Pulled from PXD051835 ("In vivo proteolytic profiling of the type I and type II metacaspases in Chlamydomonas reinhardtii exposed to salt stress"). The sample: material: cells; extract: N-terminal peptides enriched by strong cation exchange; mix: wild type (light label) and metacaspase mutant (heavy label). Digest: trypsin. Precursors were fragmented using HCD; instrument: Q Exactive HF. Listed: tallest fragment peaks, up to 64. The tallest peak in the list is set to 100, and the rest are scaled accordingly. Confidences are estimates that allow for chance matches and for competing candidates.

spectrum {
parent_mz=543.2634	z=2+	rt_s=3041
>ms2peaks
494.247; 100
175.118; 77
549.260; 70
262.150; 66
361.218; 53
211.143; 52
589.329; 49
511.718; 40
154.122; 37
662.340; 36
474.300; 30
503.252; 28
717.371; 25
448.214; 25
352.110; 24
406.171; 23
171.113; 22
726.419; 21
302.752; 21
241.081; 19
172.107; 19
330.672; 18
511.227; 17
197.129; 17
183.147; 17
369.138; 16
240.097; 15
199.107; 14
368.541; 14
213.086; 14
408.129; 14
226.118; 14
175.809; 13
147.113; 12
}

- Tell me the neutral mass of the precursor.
  Neutral mass: 1084.512 Da; formula: (m/z − 1.00728) × 2.

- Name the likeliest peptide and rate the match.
  (-17.03)-QEQQDIVSR, 0.99

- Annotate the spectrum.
  y1	175.118
y2	262.150
y3	361.218
y5	589.329
y4	474.300
b3-17	352.110
b2	241.081
b3	369.138
a2	213.086

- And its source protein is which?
  Cytochrome P450 (CHLRE_07g325000v5, A0A2K3DJB3), residues 363 to 371.

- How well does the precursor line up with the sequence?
  Using the theoretical m/z of 543.2647, one obtains an error of -2.4 ppm.

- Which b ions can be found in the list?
  b2 and b3.